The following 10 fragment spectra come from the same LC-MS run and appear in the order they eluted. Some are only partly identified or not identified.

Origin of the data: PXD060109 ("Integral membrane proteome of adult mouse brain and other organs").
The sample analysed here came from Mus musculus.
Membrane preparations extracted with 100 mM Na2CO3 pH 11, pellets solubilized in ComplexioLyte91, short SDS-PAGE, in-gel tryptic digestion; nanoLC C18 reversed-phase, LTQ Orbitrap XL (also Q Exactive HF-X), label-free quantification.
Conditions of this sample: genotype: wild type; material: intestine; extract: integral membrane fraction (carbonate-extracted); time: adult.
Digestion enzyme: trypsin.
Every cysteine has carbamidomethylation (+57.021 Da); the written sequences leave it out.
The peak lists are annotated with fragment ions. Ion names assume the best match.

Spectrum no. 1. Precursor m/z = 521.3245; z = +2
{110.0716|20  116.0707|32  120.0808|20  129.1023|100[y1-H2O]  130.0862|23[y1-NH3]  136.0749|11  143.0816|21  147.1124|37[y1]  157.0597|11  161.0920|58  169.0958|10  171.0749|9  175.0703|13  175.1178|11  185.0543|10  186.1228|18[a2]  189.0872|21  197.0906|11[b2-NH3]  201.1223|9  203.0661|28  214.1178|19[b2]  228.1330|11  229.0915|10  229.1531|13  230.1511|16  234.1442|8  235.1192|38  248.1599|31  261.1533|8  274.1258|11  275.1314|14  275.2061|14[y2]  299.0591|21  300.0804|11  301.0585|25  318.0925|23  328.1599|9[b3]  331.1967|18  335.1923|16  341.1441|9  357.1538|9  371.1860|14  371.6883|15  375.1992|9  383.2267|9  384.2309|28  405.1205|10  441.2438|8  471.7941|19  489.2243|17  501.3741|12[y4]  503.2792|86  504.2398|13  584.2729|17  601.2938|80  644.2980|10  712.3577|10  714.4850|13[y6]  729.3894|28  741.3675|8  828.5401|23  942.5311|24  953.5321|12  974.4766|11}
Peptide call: VNNNVLIKK
Certainty: almost certain, 99%
Formula: C46H84N14O13 | Monoisotopic mass: 1040.6342 Da | Explained intensity: 20% | Protein match: Lysophospholipase D GDPD1 (Gdpd1, Q9CRY7) | Location: 154-162 | Order taken from the database: V1-N2, N4-V5

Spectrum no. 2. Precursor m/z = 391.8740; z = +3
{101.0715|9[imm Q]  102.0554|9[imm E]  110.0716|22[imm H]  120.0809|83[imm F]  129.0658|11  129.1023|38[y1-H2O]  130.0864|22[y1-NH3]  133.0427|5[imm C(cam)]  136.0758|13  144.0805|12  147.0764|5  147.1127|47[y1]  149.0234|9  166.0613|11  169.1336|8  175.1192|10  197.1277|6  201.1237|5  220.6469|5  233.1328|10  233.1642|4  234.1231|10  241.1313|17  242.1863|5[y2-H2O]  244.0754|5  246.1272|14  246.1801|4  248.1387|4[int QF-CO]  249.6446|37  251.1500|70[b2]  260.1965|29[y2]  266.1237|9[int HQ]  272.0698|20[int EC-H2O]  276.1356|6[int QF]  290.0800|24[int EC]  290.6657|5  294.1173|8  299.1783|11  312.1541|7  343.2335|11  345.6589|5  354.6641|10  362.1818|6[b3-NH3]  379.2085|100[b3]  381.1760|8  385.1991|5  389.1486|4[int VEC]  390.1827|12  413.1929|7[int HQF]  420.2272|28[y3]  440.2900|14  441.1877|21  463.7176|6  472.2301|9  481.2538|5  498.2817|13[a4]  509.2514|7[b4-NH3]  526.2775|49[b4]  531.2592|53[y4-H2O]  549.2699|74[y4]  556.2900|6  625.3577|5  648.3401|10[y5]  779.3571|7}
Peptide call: IHQFVECLK
Certainty: almost certain, 99%
Formula: C53H84N14O14S | Monoisotopic mass: 1172.6012 Da | Explained intensity: 68% | Protein match: Monoacylglycerol lipase ABHD6 (Abhd6, Q8R2Y0) | Location: 128-136 | Order taken from the database: I1-H2

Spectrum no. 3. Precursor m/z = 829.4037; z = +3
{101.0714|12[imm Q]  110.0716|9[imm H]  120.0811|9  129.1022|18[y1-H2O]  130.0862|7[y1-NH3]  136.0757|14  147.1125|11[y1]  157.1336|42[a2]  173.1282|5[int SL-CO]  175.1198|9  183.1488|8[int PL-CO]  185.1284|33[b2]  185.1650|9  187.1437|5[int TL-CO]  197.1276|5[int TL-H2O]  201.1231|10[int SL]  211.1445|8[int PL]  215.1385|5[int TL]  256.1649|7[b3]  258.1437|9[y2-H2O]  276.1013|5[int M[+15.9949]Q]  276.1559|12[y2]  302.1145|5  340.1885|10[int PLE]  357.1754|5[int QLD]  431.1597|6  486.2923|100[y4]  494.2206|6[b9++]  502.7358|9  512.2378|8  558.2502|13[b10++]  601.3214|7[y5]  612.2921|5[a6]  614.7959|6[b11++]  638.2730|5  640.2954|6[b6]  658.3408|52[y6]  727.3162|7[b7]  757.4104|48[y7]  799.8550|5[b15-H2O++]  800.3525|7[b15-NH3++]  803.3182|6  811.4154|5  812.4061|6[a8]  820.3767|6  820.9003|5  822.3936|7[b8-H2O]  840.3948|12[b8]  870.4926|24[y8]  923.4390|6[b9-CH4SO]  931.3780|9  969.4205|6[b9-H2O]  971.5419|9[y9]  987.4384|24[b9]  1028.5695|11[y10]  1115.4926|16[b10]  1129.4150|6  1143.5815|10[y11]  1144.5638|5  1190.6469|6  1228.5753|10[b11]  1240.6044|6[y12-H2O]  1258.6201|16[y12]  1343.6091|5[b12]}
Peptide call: ALASCHSLM[+15.9949]QLDDGTLVGDPLEK
Certainty: almost certain, 99%
Formula: C104H172N28O38S2 | Monoisotopic mass: 2485.1829 Da | Explained intensity: 84% | Order taken from the database: A1-L2, S4-H6, P20-L21

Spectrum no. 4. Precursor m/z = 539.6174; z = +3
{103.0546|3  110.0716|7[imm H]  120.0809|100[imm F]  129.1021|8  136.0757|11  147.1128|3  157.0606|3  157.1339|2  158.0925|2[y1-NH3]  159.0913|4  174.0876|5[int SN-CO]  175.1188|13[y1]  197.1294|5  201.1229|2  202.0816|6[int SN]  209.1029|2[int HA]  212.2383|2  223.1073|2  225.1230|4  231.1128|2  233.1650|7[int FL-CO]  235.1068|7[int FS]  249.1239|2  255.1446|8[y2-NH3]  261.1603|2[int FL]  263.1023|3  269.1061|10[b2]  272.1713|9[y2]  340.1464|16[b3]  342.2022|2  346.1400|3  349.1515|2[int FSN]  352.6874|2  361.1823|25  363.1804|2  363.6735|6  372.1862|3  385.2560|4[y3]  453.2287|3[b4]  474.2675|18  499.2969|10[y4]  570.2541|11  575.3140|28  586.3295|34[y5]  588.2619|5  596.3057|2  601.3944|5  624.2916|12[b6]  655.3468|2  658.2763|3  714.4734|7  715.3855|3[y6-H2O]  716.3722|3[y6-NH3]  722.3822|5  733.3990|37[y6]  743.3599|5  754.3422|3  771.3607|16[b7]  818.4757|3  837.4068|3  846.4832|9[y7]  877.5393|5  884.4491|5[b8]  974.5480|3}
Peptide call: MHAINGFLFSNLPR
Certainty: almost certain, 99%
Formula: C74H113N21O18S | Monoisotopic mass: 1615.8293 Da | Explained intensity: 62% | Protein match: Hephaestin (Heph, Q9Z0Z4) | Location: 619-632 | Order taken from the database: M1-H2, N5-G6
Looks chimeric with: QLDFTIGER [z=2] - 361.18 -> y3 | 474.27 -> y4 | 575.31 -> y5 | 722.38 -> y6 | 837.41 -> y7

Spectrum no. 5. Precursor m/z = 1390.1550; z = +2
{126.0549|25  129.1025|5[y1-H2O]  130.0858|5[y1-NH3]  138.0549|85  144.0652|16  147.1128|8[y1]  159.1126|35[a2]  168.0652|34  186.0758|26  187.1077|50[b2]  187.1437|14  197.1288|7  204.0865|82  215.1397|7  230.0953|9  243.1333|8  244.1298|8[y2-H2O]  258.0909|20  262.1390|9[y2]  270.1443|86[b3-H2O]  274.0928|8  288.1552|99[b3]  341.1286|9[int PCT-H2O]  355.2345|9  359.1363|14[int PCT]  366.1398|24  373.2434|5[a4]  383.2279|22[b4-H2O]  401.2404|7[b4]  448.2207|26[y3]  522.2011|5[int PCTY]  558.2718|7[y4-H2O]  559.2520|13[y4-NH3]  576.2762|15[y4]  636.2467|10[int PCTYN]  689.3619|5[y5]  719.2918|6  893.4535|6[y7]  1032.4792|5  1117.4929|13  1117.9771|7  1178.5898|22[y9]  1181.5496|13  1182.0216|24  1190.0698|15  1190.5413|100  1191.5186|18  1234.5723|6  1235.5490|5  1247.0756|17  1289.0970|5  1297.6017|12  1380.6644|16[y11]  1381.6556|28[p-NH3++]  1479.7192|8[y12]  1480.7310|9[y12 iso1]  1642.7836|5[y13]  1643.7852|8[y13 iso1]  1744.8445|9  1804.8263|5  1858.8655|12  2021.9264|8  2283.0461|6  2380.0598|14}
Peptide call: SVTLPCTYNTYVSDREGFIQWDK
Certainty: almost certain, 99%
Formula: C124H183N31O40S | Monoisotopic mass: 2778.2959 Da | Explained intensity: 45% | Protein match: Cell surface A33 antigen (Gpa33, Q9JKA5) | Location: 38-60 | Order taken from the database: S1-V2, P5-T10, S13-D14, R15-E16, G17-F18

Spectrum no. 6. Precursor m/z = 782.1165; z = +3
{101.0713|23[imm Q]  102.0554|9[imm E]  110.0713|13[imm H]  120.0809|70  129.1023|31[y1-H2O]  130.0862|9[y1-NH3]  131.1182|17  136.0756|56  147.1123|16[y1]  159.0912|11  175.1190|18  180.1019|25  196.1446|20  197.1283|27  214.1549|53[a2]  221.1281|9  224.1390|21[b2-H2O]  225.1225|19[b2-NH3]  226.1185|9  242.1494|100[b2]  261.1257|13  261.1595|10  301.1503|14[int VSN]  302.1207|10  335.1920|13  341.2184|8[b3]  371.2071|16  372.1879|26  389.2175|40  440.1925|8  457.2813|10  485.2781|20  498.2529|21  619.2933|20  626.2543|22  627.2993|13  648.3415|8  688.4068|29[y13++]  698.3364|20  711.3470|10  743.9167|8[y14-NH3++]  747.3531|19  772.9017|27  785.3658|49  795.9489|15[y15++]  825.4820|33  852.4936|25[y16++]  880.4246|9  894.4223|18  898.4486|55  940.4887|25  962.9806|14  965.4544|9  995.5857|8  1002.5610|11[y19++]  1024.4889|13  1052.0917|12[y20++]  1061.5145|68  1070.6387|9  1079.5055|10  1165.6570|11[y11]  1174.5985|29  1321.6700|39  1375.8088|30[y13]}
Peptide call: LQVSNVLSQPLAQAAVKLEHAK
Certainty: highly likely, 90%
Formula: C104H178N30O31 | Monoisotopic mass: 2343.3274 Da | Explained intensity: 32% | Protein match: Dolichyl-diphosphooligosaccharide--protein glycosyltransferase subunit 2 (Rpn2, Q9DBG6) | Location: 290-311 | Order taken from the database: L1-Q2, S4-V6, S8-Q9, P10-L11, A12-A21
Looks chimeric with: QLFLYLSAEYSTK [z=2] - 335.19 -> y3 | 389.22 -> b3 | 498.25 -> y4 | 627.30 -> y5 | 698.34 -> y6 | 785.37 -> y7 | 898.45 -> y8 | 1061.51 -> y9 | 1174.60 -> y10 | 1321.67 -> y11

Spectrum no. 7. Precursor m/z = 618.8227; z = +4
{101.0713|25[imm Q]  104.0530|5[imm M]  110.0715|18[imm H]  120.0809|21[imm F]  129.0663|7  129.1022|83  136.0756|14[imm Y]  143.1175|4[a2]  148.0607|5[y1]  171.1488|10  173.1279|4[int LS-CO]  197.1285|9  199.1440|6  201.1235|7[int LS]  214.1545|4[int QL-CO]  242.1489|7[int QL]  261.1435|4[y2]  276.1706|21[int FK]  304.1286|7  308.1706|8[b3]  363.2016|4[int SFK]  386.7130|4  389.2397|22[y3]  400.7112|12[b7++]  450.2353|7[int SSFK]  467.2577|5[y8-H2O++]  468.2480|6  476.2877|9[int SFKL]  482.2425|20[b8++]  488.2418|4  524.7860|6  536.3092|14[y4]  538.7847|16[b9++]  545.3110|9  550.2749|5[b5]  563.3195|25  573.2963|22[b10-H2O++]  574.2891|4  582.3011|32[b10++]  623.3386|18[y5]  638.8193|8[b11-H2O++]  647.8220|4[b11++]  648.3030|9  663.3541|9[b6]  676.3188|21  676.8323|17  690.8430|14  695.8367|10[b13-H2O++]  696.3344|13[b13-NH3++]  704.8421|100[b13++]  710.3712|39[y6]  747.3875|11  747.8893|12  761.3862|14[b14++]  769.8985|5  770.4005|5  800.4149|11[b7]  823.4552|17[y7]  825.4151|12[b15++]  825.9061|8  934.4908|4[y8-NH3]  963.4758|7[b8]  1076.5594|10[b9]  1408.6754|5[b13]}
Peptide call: LGHNQLHYLSMGGLQISSFKLE
Certainty: almost certain, 99%
Formula: C111H174N30O32S | Monoisotopic mass: 2471.2631 Da | Explained intensity: 68% | Protein match: Galectin-2 (Lgals2, Q9CQW5) | Location: 109-130 | Order taken from the database: L1-H3, N4-Q5

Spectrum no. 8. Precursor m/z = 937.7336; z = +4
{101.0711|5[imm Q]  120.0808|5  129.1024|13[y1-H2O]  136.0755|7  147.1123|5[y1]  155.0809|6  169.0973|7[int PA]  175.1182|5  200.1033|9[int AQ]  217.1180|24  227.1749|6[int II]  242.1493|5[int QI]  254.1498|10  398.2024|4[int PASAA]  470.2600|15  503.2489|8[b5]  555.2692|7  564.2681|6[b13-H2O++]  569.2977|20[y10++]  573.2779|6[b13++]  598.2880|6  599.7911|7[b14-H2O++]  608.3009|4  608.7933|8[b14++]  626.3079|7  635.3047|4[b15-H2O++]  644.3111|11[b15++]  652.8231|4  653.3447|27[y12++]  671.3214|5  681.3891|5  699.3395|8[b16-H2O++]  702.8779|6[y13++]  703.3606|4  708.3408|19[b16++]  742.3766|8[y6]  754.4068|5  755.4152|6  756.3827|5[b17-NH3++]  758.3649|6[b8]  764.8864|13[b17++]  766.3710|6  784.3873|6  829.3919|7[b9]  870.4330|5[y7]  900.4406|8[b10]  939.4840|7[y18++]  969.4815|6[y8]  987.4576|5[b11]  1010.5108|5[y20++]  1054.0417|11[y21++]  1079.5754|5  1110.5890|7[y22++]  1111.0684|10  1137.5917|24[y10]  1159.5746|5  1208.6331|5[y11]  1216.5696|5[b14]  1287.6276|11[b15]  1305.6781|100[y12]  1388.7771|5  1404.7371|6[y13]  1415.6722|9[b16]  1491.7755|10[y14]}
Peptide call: TKGDTPASAASTGAAQIISAAGDTLSVPAPAVQHEDTIK
Certainty: almost certain, 99%
Formula: C159H263N45O59 | Monoisotopic mass: 3746.8963 Da | Explained intensity: 73% | Protein match: MICOS complex subunit Mic60 (Immt, Q8CAQ8) | Location: 131-169 | Order taken from the database: T1-T5, P6-S8, T12-G13, G22-L25, P30-A31, H34-I38

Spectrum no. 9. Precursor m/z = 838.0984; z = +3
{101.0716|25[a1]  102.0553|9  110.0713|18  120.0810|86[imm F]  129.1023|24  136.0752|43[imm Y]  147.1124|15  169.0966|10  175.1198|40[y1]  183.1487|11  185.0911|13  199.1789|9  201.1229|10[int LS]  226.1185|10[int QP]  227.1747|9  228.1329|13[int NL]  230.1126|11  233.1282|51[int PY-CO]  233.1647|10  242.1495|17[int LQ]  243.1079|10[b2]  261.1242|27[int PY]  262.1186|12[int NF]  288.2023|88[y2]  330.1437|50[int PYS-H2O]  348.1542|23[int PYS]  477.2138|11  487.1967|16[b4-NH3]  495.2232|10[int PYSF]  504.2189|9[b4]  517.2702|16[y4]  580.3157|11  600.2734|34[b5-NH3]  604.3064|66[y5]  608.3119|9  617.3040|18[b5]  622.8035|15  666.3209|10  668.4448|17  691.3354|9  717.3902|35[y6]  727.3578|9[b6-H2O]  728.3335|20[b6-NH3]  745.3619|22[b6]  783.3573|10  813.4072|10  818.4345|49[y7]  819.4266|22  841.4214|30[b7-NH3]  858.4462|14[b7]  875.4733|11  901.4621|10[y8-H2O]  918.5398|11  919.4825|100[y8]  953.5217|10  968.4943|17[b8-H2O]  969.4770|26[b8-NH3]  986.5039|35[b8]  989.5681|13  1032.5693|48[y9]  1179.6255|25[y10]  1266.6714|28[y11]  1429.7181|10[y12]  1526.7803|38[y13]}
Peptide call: QNFNLQLQPYSFITTLSNDLR
Certainty: almost certain, 99%
Formula: C113H174N30O35 | Monoisotopic mass: 2511.2758 Da | Explained intensity: 79% | Protein match: Apolipoprotein B-100 (Apob, E9Q414) | Location: 1782-1802 | Order taken from the database: Q1-N2, F3-N4, N18-D19

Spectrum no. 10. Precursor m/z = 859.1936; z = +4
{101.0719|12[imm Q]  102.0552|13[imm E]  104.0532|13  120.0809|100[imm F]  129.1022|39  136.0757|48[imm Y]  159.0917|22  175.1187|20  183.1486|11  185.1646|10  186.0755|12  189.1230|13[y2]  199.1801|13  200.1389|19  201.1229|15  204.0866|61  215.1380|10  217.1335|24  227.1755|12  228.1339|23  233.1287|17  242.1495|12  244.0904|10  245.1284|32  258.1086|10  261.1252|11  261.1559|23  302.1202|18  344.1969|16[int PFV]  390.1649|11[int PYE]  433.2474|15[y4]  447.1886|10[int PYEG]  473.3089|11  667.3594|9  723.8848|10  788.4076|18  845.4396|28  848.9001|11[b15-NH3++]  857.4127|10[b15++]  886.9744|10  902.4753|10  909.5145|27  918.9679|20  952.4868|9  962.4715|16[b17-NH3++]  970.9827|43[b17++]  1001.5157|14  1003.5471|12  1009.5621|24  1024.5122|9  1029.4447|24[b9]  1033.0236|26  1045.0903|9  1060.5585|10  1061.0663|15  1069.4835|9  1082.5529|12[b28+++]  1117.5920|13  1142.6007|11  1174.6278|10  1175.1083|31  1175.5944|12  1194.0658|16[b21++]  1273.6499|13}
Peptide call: [-17.0265]-QSREEDTSLKLENLSLNPYEGLLLQFPFVA
Certainty: about even, 60%
Other contenders: other [about even, 40%]